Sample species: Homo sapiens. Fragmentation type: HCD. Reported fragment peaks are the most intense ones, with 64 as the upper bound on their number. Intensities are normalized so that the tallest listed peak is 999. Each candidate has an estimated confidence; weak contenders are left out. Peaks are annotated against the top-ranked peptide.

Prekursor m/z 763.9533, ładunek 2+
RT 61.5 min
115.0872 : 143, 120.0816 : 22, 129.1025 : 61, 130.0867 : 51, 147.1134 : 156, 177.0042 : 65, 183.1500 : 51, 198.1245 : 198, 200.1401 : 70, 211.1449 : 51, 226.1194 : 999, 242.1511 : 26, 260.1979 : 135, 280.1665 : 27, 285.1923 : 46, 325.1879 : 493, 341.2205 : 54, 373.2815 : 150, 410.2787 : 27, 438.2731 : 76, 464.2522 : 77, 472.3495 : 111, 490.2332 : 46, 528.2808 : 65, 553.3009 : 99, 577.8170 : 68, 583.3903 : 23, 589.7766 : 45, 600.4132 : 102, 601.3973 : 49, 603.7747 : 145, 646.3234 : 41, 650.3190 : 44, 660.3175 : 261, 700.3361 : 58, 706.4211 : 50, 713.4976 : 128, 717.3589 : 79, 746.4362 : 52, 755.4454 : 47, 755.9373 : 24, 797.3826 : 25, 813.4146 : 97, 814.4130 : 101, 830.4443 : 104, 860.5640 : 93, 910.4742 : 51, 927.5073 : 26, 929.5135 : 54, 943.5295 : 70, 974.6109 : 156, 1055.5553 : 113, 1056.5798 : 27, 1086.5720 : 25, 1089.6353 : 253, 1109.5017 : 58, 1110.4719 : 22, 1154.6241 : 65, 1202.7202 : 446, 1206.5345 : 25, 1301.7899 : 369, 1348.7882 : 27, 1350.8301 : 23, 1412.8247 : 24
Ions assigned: 226.1194 = b2, 325.1879 = b3, 1202.7202 = y10, 1301.7899 = y11, 1089.6353 = y9, 198.1245 = a2, 147.1134 = y1, 974.6109 = y8, 373.2815 = y3, 260.1979 = y2, 713.4976 = y6, 1055.5553 = b9, 472.3495 = y4, 600.4132 = y5, 814.4130 = b7, 553.3009 = b5, 860.5640 = y7, 438.2731 = b4, 1154.6241 = b10, 129.1025 = y1-H2O, 341.2205 = QVL internal, 910.4742 = b8-NH3, 130.0867 = y1-NH3, 706.4211 = y12-H2O^2+, 755.4454 = p-NH3^2+, 490.2332 = LDNF internal, 650.3190 = b6-NH3, 410.2787 = a4, 242.1511 = LQ internal, 797.3826 = b7-NH3, 1412.8247 = y12-NH3, 120.0816 = imm. F
Rank 1: PQVLDNFLQVLIK (99%)
PTMs: none
Molecular formula: C72H119N17O19
Calculated monoisotopic mass: 1525.8868 Da
Error: +3.4 ppm
Explained intensity: 70%
Protein match: [Pyruvate dehydrogenase (acetyl-transferring)] kinase isozyme 3, mitochondrial (PDK3, Q15120)
Taxon: Homo sapiens
Measured neutral mass: 1525.892 Da